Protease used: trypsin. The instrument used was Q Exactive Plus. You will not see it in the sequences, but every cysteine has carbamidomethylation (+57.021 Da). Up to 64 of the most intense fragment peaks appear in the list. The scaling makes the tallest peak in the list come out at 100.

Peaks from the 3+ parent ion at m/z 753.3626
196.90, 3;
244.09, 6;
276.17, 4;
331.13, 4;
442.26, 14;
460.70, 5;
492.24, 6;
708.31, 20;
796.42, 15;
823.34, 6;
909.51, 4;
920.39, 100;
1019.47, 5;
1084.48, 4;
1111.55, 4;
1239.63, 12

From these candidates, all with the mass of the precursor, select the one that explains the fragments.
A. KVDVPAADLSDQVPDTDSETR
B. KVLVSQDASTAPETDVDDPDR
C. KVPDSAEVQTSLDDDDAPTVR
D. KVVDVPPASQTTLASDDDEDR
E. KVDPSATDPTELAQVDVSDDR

Option A.

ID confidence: high
Assigned peaks: 244.09 -> internal DQ, 276.17 -> y2, 331.13 -> internal SDQ, 442.26 -> b4, 460.70 -> y8++, 492.24 -> y4, 708.31 -> y6, 796.42 -> b8, 823.34 -> y7, 909.51 -> b9, 920.39 -> y8, 1019.47 -> y9, 1111.55 -> b11, 1239.63 -> b12